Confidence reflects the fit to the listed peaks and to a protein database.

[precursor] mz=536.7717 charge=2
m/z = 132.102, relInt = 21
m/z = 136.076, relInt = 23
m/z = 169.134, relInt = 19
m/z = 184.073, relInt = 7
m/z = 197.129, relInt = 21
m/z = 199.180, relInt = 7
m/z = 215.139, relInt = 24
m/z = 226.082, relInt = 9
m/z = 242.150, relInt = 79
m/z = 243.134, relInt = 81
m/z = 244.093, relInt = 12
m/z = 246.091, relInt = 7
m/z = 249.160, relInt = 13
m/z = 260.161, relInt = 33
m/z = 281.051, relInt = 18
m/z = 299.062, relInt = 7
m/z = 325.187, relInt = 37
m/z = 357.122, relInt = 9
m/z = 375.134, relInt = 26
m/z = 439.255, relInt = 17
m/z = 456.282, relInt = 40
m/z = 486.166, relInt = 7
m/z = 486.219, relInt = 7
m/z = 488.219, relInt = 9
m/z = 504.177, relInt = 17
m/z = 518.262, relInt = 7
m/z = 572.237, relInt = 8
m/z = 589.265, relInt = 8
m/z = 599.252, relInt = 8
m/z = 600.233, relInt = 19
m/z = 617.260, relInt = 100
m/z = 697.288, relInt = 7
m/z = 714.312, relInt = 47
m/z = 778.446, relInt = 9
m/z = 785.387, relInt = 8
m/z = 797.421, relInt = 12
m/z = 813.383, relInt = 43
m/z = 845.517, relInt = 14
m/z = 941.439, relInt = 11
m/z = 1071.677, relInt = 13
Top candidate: IEMNEPVQL
Certainty: 99%
PTMs: none
Explained intensity: 82%
Cleavages seen: 6 of 8
Observed mass: 1071.529 Da
Stretches of unproven order: I1-E2, M3-N4
Annotated peaks:
132.102,y1
260.161,y2
456.282,y4
243.134,b2
488.219,b4
617.260,b5
714.312,b6
813.383,b7
941.439,b8
242.150,y2-18
439.255,y4-17
599.252,b5-18
600.233,b5-17
697.288,b6-17
215.139,a2
589.265,a5
785.387,a7
169.134,int. PV-28
197.129,int. PV
226.082,int. NE-18
244.093,int. NE
246.091,int. MN
325.187,int. PVQ
357.122,int. EMN-18
375.134,int. EMN
504.177,int. EMNE

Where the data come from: Organism of origin: Homo sapiens. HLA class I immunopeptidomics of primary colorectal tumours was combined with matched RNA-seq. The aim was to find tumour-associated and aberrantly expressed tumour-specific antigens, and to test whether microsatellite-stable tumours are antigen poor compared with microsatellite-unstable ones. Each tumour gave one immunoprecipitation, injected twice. The peptides were not produced by a protease digestion step. The mass spectrometer used for acquisition was Orbitrap Ascend.